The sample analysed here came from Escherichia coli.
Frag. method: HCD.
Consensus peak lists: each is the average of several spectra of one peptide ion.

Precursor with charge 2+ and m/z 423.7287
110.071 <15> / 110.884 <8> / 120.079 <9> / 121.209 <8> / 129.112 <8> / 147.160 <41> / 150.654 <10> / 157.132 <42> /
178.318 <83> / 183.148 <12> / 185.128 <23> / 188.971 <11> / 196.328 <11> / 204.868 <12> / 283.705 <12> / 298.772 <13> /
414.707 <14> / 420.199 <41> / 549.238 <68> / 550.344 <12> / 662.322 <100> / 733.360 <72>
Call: LAIENMR (almost certain)
Formula: C35H63N11O11S
Monoisotopic mass: 845.4429 Da
Species: Escherichia coli
Order not fixed by the main ion series: N5-R7
Assigned peaks:
ion	m/z
y3	420.20
y4	549.24
y5	662.32
y6	733.36
b2	185.13
a2	157.13
immonium R	129.11